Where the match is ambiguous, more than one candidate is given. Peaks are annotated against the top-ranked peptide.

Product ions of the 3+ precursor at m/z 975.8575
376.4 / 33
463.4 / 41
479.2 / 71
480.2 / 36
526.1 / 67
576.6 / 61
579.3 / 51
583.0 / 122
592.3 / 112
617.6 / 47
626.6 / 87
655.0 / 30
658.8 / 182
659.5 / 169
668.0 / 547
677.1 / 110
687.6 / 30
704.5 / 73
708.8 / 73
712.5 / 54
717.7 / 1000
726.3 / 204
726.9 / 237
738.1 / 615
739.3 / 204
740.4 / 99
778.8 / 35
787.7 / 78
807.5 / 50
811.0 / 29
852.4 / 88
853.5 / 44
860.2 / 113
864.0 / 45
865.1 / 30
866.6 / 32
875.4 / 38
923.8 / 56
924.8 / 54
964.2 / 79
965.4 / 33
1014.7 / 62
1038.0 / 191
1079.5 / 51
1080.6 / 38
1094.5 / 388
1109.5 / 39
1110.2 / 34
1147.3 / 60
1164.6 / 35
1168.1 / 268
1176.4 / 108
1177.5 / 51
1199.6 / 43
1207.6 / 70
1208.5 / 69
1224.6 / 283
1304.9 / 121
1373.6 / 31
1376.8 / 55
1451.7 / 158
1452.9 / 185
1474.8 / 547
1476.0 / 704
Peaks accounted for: b12-H2O++ 717.7, y13++ 738.1, b11-H2O++ 668.0, y13 1474.8, b21++ 1224.6, b20++ 1168.1, b12++ 726.3, y6 739.3, b18++ 1038.0, b12 1451.7, b9++ 583.0, b15++ 860.2, y5 592.3, b11++ 677.1, y6 iso1 740.4, y7 852.4, b10++ 626.6, y4 479.2, y10 1207.6, b3 579.3, y9 1079.5, y7 iso1 853.5, y9 iso1 1080.6, b9 1164.6
Sequences that fit:
#1 [+229.1629]-HLVTGQNANSTVPAVQNLLFLC[+57.0215]GSR (prob. 0.99)
Modifications: a TMT 6/10/11-plex tag on the N-terminus and carbamidomethylation on C22; Elemental formula: C124[13C]4H210N37[15N]O38S; Monoisotopic mass: 2924.5493 Da; Mass error: +0.5 ppm; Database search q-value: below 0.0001; Source protein: Glutamine amidotransferase-like class 1 domain-containing protein 1 (Gatd1, Q8BFQ8); Location: 195-219; Taxon: Mus musculus; Observed mass: 2924.551 Da; Residues the ladder does not order: H1-V3, T4-N9, P13-V15, N17-L18, C22-R25

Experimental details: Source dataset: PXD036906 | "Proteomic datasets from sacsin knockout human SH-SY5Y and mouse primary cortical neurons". The sample derives from Mus musculus. The protease used was trypsin. How were the ions fragmented? By CID. MS2 resolution: low (0.5 m/z tolerance).